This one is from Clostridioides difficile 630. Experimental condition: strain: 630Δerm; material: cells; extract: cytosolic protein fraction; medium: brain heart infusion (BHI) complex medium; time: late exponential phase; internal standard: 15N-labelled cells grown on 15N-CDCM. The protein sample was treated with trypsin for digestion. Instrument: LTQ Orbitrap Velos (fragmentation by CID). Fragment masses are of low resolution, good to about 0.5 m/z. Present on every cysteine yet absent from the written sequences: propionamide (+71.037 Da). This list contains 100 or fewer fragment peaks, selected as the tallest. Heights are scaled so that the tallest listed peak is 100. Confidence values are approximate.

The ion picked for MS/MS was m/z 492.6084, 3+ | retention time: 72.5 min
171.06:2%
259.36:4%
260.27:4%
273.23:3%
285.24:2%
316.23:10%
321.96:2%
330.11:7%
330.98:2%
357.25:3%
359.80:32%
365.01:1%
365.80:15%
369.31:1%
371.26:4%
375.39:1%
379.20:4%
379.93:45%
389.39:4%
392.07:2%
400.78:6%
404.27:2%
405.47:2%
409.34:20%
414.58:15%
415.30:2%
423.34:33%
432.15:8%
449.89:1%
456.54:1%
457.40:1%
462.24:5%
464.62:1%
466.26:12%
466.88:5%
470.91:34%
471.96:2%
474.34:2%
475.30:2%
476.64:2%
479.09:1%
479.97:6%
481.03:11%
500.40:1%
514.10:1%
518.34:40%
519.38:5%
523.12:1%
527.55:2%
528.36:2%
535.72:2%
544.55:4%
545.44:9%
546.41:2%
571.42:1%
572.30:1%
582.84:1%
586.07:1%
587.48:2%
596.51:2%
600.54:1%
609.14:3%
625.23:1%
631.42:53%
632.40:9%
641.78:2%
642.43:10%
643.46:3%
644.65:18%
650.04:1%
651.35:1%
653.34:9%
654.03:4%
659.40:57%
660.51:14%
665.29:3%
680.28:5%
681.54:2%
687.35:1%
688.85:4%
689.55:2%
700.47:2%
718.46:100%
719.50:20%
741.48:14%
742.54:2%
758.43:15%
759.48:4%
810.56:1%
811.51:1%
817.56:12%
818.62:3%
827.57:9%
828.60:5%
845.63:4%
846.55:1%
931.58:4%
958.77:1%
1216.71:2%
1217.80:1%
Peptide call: VANFLNVSLEELK
ID confidence: 99%
Modified residues: none | Chemical formula: C67H110N16O21 | Explained intensity: 76% | Bonds covered: 11 of 12 | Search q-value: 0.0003 | From protein: Oxidative stress glutamate synthase (CD630_08280, Q18A21) | Measured neutral mass: 1474.803 Da | Residues whose order the peaks leave open: L12-K13
Fragment assignments: y6 (718.46) | b6 (659.40) | y5 (631.42) | b7++ (379.93) | y4 (518.34) | b9-H2O++ (470.91) | b8++ (423.34) | y6++ (359.80) | y7++ (409.34) | y6 M+1 (719.50) | b7 (758.43) | b6 M+1 (660.51) | b7-NH3 (741.48) | y8++ (466.26) | y7 (817.56) | y5++ (316.23) | y5 M+1 (632.40) | b8-H2O (827.57) | b5 (545.44) | y11++ (653.34) | b4 (432.15) | b9++ (479.97) | b8-H2O M+1 (828.60) | y4 M+1 (519.38) | b8 (845.63) | b10++ (544.55) | y8 (931.58) | y3 (389.39) | b7 M+1 (759.48) | y2 (260.27) | y12++ (688.85) | y7 M+1 (818.62) | b3 (285.24) | a4 (404.27) | b5 M+1 (546.41) | y6-H2O (700.47) | b7-NH3 M+1 (742.54) | b11 (1216.71) | b11 M+1 (1217.80) | b8 M+1 (846.55)